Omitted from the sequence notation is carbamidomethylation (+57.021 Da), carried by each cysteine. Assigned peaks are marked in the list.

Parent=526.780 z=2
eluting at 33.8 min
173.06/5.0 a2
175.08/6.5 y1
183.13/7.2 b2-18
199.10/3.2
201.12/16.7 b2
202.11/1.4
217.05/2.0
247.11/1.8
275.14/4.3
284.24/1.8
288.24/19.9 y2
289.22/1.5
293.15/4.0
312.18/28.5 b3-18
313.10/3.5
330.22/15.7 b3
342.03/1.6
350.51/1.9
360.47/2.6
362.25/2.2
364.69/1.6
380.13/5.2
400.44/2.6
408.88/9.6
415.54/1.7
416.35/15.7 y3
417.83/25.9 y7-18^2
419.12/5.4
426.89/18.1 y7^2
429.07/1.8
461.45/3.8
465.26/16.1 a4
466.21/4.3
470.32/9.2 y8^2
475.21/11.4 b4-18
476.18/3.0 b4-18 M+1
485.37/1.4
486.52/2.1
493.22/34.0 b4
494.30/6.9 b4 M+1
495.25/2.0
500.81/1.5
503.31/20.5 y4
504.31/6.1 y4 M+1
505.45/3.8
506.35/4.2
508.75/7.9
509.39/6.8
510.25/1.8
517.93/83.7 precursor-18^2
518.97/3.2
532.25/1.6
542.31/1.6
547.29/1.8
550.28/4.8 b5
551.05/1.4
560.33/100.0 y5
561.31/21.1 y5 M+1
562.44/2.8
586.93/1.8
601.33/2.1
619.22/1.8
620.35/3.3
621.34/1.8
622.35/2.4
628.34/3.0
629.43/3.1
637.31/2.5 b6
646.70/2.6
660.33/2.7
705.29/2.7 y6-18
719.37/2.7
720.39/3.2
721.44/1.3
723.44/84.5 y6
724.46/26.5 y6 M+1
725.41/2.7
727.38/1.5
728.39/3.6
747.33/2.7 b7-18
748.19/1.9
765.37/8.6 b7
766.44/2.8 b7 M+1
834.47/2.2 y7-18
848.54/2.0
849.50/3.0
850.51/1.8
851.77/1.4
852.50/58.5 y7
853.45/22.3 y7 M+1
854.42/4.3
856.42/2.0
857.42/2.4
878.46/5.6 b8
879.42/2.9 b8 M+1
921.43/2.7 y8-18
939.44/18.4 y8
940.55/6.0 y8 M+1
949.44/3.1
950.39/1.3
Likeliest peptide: LSEYGSQLR, 99%
PTMs: none | Monoisotopic mass: 1051.5298 Da | Bond coverage: 8 of 8 | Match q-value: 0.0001 | Measured neutral mass: 1051.545 Da | Residues the ladder does not order: none

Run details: Recorded for this sample: organism: Azotobacter chroococcum; strain: NCIMB 8003; material: cells. The sample was digested using trypsin. Instrument: Orbitrap Fusion, CID. MS2 resolution: low (0.5 m/z tolerance).